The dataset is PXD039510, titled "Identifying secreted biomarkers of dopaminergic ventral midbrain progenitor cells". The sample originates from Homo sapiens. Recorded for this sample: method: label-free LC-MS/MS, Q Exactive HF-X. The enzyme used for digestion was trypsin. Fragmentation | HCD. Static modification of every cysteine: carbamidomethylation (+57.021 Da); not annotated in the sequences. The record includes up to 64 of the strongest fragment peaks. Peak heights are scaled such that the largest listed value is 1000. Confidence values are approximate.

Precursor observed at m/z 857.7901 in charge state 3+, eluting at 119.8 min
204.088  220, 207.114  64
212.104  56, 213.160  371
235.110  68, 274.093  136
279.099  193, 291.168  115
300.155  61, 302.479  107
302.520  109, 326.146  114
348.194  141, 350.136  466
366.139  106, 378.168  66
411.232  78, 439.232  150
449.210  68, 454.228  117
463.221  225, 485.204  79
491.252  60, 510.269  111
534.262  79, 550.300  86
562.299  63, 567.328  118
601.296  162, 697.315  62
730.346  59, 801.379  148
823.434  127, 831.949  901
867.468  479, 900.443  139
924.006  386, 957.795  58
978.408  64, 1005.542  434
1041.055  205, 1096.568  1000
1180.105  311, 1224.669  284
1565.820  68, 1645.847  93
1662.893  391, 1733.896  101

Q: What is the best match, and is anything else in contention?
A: LVYDAYLAPNNLKPVVAEFYGSK
How sure: very high

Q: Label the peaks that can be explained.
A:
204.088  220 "unassigned", 207.114  64 "AY-28 internal"
212.104  56 "PN internal", 213.160  371 "b2"
235.110  68 "AY internal", 274.093  136 "unassigned"
279.099  193 "YD internal", 291.168  115 "y3"
300.155  61 "VAE internal", 302.479  107 "unassigned"
302.520  109 "unassigned", 326.146  114 "PNN internal"
348.194  141 "AYL internal", 350.136  466 "YDA internal"
366.139  106 "unassigned", 378.168  66 "VYD internal"
411.232  78 "unassigned", 439.232  150 "PNNL internal"
449.210  68 "unassigned", 454.228  117 "y4"
463.221  225 "DAYL internal", 485.204  79 "unassigned"
491.252  60 "b4", 510.269  111 "unassigned"
534.262  79 "unassigned", 550.300  86 "unassigned"
562.299  63 "unassigned", 567.328  118 "PNNLK internal"
601.296  162 "y5", 697.315  62 "unassigned"
730.346  59 "y6", 801.379  148 "y7"
823.434  127 "y15-17^2+", 831.949  901 "y15^2+"
867.468  479 "y16^2+", 900.443  139 "y8"
924.006  386 "y17^2+", 957.795  58 "unassigned"
978.408  64 "unassigned", 1005.542  434 "y18^2+"
1041.055  205 "y19^2+", 1096.568  1000 "y10"
1180.105  311 "y21^2+", 1224.669  284 "y11"
1565.820  68 "y14", 1645.847  93 "y15-17"
1662.893  391 "y15", 1733.896  101 "y16"

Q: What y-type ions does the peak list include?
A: y3, y4, y5, y6, y7, y8, y10, y11, y14, y15, y16, y17, y18, y19 and y21.

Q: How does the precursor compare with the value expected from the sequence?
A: From the calculated m/z, 857.7880, an error of +2.5 ppm follows.

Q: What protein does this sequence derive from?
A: Serotransferrin (TF, P02787), residues 85 to 107.

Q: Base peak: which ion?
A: It is y10 at m/z 1096.568: the last 10 residues (PVVAEFYGSK), charge 1+.